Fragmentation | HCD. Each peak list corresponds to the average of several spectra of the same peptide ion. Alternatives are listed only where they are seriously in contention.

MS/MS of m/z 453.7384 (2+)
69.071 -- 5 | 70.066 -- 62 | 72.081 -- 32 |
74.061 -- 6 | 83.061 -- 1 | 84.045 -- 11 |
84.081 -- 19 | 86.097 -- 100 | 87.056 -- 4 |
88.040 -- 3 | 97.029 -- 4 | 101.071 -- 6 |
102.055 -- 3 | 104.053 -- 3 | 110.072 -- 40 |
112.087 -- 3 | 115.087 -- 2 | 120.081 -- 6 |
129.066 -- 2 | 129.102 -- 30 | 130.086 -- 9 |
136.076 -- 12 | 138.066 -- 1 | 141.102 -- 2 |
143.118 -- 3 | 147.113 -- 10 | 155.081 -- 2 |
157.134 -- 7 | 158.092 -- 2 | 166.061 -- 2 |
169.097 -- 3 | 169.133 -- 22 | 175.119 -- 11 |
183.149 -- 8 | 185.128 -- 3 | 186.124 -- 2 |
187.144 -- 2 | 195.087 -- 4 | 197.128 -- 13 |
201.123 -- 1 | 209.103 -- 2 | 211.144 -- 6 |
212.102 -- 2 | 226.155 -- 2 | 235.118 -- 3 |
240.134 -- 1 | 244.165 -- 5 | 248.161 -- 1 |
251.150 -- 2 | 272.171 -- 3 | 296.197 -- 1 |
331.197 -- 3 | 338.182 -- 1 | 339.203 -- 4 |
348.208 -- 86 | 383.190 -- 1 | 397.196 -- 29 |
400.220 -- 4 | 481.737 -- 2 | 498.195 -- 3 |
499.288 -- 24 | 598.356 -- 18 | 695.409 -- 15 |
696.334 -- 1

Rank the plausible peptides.
1. IPVVS[Phospho]SPK, probability 0.90
2. IPVVSS[Phospho]PK, probability 0.05

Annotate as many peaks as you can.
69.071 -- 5 none | 70.066 -- 62 Imm-P | 72.081 -- 32 Imm-V |
74.061 -- 6 none | 83.061 -- 1 none | 84.045 -- 11 none |
84.081 -- 19 Imm-K-NH3 | 86.097 -- 100 Imm-L/I | 87.056 -- 4 none |
88.040 -- 3 none | 97.029 -- 4 none | 101.071 -- 6 none |
102.055 -- 3 none | 104.053 -- 3 none | 110.072 -- 40 none |
112.087 -- 3 none | 115.087 -- 2 none | 120.081 -- 6 none |
129.066 -- 2 none | 129.102 -- 30 y1-H2O | 130.086 -- 9 y1-NH3 |
136.076 -- 12 none | 138.066 -- 1 none | 141.102 -- 2 none |
143.118 -- 3 none | 147.113 -- 10 y1 | 155.081 -- 2 none |
157.134 -- 7 none | 158.092 -- 2 none | 166.061 -- 2 none |
169.097 -- 3 none | 169.133 -- 22 internal-PV-CO | 175.119 -- 11 none |
183.149 -- 8 a2 | 185.128 -- 3 none | 186.124 -- 2 none |
187.144 -- 2 none | 195.087 -- 4 none | 197.128 -- 13 internal-PV |
201.123 -- 1 none | 209.103 -- 2 none | 211.144 -- 6 b2 |
212.102 -- 2 none | 226.155 -- 2 y2-H2O | 235.118 -- 3 none |
240.134 -- 1 none | 244.165 -- 5 y2 | 248.161 -- 1 none |
251.150 -- 2 none | 272.171 -- 3 none | 296.197 -- 1 internal-PVV |
331.197 -- 3 y3 | 338.182 -- 1 none | 339.203 -- 4 none |
348.208 -- 86 y7-H3PO4(2+) | 383.190 -- 1 none | 397.196 -- 29 y7(2+) |
400.220 -- 4 y4-H3PO4 | 481.737 -- 2 none | 498.195 -- 3 y4 |
499.288 -- 24 y5-H3PO4 | 598.356 -- 18 y6-H3PO4 | 695.409 -- 15 y7-H3PO4 |
696.334 -- 1 y6

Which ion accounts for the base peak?
m/z 86.097 = Imm-L/I; the immonium ion of leucine or isoleucine.